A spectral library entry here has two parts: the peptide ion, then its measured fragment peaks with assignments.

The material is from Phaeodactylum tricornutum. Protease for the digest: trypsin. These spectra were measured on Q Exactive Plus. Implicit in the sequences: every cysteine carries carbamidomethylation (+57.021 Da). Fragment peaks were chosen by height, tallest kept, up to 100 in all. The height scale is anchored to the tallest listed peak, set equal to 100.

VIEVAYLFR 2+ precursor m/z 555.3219
84.045:5 = Imm-E-H2O
84.081:5
86.097:100 = Imm-L/I
87.056:4
101.071:4
102.055:4 = Imm-E
110.072:4
112.087:2 = Imm-R-NH3
115.087:2
120.081:23 = Imm-F
129.102:7
130.086:2
133.060:13
136.075:11 = Imm-Y
143.117:4 = int. VA-CO
147.112:3
158.092:3 = y1-NH3
159.076:2
159.091:2
169.133:2
171.112:2 = int. VA
173.128:2
175.118:15 = y1
177.102:2
183.113:3
185.164:56 = a2
187.143:6
197.128:2
199.180:3
201.123:6 = int. EV-CO
213.159:24 = b2
215.138:5 = int. IE-CO
216.097:3
227.102:1
227.175:2
229.118:3 = int. EV
233.164:2 = int. LF-CO
235.107:3 = int. AY
243.132:6 = int. IE
261.160:2 = int. LF
272.172:3
300.155:2 = int. EVA
304.127:2
305.159:5 = y2-NH3
322.186:4 = y2
342.200:8 = b3
348.190:2 = int. AYL
418.245:3 = y3-NH3
435.272:5 = y3
463.217:2 = int. EVAY
516.243:2
598.331:9 = y4
669.369:20 = y5
768.438:17 = y6
879.468:4 = y7-H2O
880.460:1 = y7-NH3
897.479:45 = y7
1010.559:4 = y8
Conf.: 0.99

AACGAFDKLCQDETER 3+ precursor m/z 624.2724
129.065:10
129.102:49
130.065:4
130.085:7
133.042:38 = Imm-C(cam)
136.075:33
141.065:5
143.081:9 = b2
143.117:6
147.112:8
155.081:8
157.132:7
158.091:8 = y1-NH3
159.075:6
159.090:4
171.075:5
175.118:57 = y1
181.060:7
185.055:8
185.091:3
185.127:6
185.163:5
187.143:15
198.086:6
199.070:7
201.122:6
204.133:4
215.138:5
218.058:8
219.148:5
226.117:8
228.132:9
230.095:5
230.114:3
240.132:4
244.092:8
244.128:7
245.075:24
254.145:4
258.089:9
263.101:5
272.170:27
289.094:19 = int. ACG
290.079:6
296.087:6
296.123:4
299.169:7
314.096:11
340.196:5
355.160:5
387.133:8
387.197:8 = y3-H2O
405.207:5 = y3
423.209:7
425.129:4
441.248:28
443.139:11
505.768:6
506.282:11
520.756:12
534.250:14 = y4
537.786:15
585.782:18
589.773:10 = y9++
594.293:11
596.381:5
615.306:5
632.338:4
634.310:100
635.736:6
636.236:7
643.823:5
647.284:6 = y10++
649.274:10 = y5
673.320:16
707.383:5
709.272:7
712.309:6 = y11-NH3++
714.325:11
717.773:4
720.822:9 = y11++
721.313:5
744.796:6
750.352:5
756.341:6 = y12++
758.359:4
760.311:5 = y6-NH3
777.325:10 = y6
784.850:17 = y13++
792.363:4
829.414:11
849.419:7
864.467:9
864.867:5 = y14++
937.362:31 = y7
1019.522:9
1050.448:22 = y8
1093.503:8
1178.536:5 = y9
1293.563:8 = y10
Conf.: 0.99

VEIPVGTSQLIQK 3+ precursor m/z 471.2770
101.071:15 = Imm-Q
102.055:18 = Imm-E
103.054:5
110.071:16
113.071:2
116.070:3
120.080:100
129.065:6
129.102:32 = y1-H2O
130.086:17 = y1-NH3
131.081:4
136.075:13
141.065:6
143.117:7
147.112:20 = y1
155.080:5
157.132:5
158.091:6
159.078:2
159.091:11
169.133:37
173.091:10
175.118:25
183.148:8
186.123:5
187.143:15
197.127:28
199.180:9
201.085:10
201.122:33 = a2
204.133:6
211.106:4 = b2-H2O
211.142:7
214.117:4
215.138:17
216.096:10
217.132:16
225.121:3
226.117:2
227.174:4
228.132:9
229.117:48 = b2
233.164:19
239.148:4
240.132:6
242.148:6
243.132:4
245.126:8
251.148:5
254.148:10 = int. PVG
257.159:12 = y2-H2O
258.143:18 = y2-NH3
261.158:2
262.119:2
268.164:4
271.175:2
272.169:5
275.170:14 = y2
286.147:5
288.201:4
303.176:29
310.210:2 = int. IPV
319.160:2
322.652:2
326.168:5
329.178:8 = int. SQL
331.664:4
337.185:6
340.669:21
341.214:2
342.200:8 = b3
355.231:4 = int. QLI
368.178:5
388.252:11 = y3
418.199:6
436.212:24
439.252:5 = b4
443.212:2
482.257:2
491.241:2
501.333:10 = y4
518.296:5
526.807:12 = y10-H2O++
529.232:2
547.236:4
564.311:2
583.278:22
601.396:5
612.367:4 = y5-NH3
644.292:8
665.351:4
680.331:33
716.431:9 = y6
727.373:5
738.345:4
839.463:2
856.481:12 = y8-H2O
874.488:6 = y8
955.549:4 = y9-H2O
1052.600:4 = y10-H2O
Conf.: 0.99

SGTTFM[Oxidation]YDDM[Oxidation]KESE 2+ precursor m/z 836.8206
120.081:34 = Imm-F
129.102:100
130.049:6 = y1-H2O
130.086:6
136.075:8 = Imm-Y
143.117:5
145.061:7 = b2
147.113:12
148.060:26 = y1
159.076:10
168.654:6
173.091:7
175.118:8
185.092:43
195.113:6
200.102:12
203.117:8
212.103:6
212.139:7
213.121:5
214.085:28
217.081:11 = y2-H2O
221.127:29
221.137:4
228.097:37 = b3-H2O
231.112:9
235.091:40 = y2
244.092:7
246.108:20 = b3
246.181:11
272.170:8
275.554:5
276.137:10
281.087:10
283.109:7
283.139:9
284.125:7
295.110:12
311.135:61
329.144:62 = b4-H2O
332.160:13
347.157:9 = b4
355.330:6
378.098:7 = int. DDM[Oxidation]
390.739:5
413.178:7
430.209:6
431.192:13
448.218:9
458.199:12
476.216:21 = b5-H2O
477.160:7
492.227:24 = y4
520.272:7
541.158:9 = int. M[Oxidation]YDD
571.237:7
577.251:7
605.247:23
623.249:10 = b6-H2O
624.201:7
626.401:6
639.260:22 = y5
647.269:7
664.261:7
669.254:7
699.295:7
706.827:6
754.292:7 = y6
798.298:11
869.322:11 = y7
881.338:8
885.336:8
909.288:8
945.347:7
968.386:11 = y8-CH4SO
1011.422:7
1032.374:24 = y8
1115.425:25
1179.415:11 = y9
1180.436:7
1262.493:11 = y10-CH4SO
1326.480:8 = y10
1343.618:9
1595.754:7
Conf.: 0.99

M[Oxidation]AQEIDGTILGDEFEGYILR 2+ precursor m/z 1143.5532
169.096:2
169.132:3
175.119:29 = y1
176.191:2
191.084:13 = a2
197.127:2
199.178:2
200.102:3 = int. AQ
201.123:3
203.152:2
212.103:2
219.079:22 = b2
230.113:3 = int. QE-CO
235.106:2
238.081:5
240.099:3 = int. QE-H2O
241.080:3
255.108:3
258.108:25 = int. QE
265.126:2
266.111:2
283.139:14 = b3-CH4SO
283.962:2
288.202:12 = y2
311.132:2
322.186:11
323.172:1
329.123:3 = b3-H2O
330.111:3 = b3-NH3
339.130:3
343.201:2
347.138:55 = b3
353.183:3 = int. QEI-H2O
354.166:3
357.140:4
369.174:4
371.192:8 = int. QEI
372.156:3
384.147:2
384.263:3 = y3-NH3
394.171:3
395.155:4
401.286:13 = y3
412.181:14 = b4-CH4SO
415.193:2
424.222:2
430.161:2
437.202:2
448.184:3 = a4
458.169:3 = b4-H2O
459.158:4
468.207:3
476.180:59 = b4
486.217:2 = int. QEID
490.586:2
497.270:3
498.220:2
501.204:2
506.200:2
509.202:3
525.266:2 = b5-CH4SO
544.243:4
554.221:3
561.265:8 = a5
564.348:4 = y4
571.252:3 = b5-H2O
571.705:2
589.263:15 = b5
609.248:2
621.369:39 = y5
626.280:3
697.305:3
704.301:4
750.412:9 = y6
777.862:3
844.349:10 = b8-H2O
862.361:3 = b8
897.482:18 = y7
909.454:3
957.431:8 = b9-H2O
975.441:3 = b9
1008.496:3
1026.524:45 = y8
1043.501:3
1071.497:4 = b10-NH3
1099.494:73
1141.559:19 = y9
1198.573:100 = y10
1293.648:3 = y11-H2O
1311.656:95 = y11
1424.741:39 = y12
1525.772:17 = y13
1582.806:66 = y14
1679.824:10 = y15-H2O
1697.837:91 = y15
1810.916:25 = y16
1921.940:4 = y17-H2O
1939.957:20 = y17
Conf.: 0.99

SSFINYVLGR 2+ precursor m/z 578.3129
84.045:8
84.081:8
86.097:78 = Imm-L/I
86.102:1
87.044:4
87.055:1 = Imm-N
88.039:1
89.060:10
101.071:4
102.055:6
103.039:14
110.071:4
112.086:2 = Imm-R-NH3
115.086:2
116.070:1
120.081:100 = Imm-F
127.086:2
129.065:4
129.102:14
130.086:2
133.085:15
136.075:15 = Imm-Y
143.081:2
143.117:4 = int. LG-CO
147.065:2
147.076:8 = a2
147.112:5
155.080:1
155.118:1
157.133:1
158.091:5 = y1-NH3
169.096:1
169.133:2
171.112:3 = int. LG
175.071:5 = b2
175.118:17 = y1
177.112:2
183.112:2
183.148:1
185.164:2 = int. VL-CO
187.107:1
187.144:2
191.090:1
197.127:2
199.179:4
200.137:1 = int. IN-CO
201.122:3
207.111:1
212.103:1
212.138:2
213.159:1 = int. VL
215.114:1 = y2-NH3
215.137:1
227.175:2
228.133:5 = int. IN
232.140:8 = y2
233.164:13 = int. FI-CO
240.134:1
250.117:1 = int. NY-CO
255.143:1
261.158:2 = int. FI
263.139:2 = int. YV
271.175:1
272.171:1
278.112:4 = int. NY
283.142:1
284.196:4
294.178:1
304.128:26 = b3-H2O
322.139:7 = b3
327.161:1
328.195:4 = y3-NH3
332.191:2
345.223:9 = y3
356.067:6
360.149:1
375.203:2 = int. FIN
377.180:4 = int. NYV
391.194:1 = int. INY
444.292:12 = y4
445.286:4
514.266:4
588.311:1
607.354:17 = y5
627.358:1
645.349:4
647.349:1
687.363:1
704.368:5 = y6-NH3
721.395:41 = y6
732.365:2
745.165:1
758.428:5
817.447:2 = y7-NH3
834.478:22 = y7
944.432:1
981.550:7 = y8
1074.532:1
1121.033:1
1127.251:1
Conf.: 0.99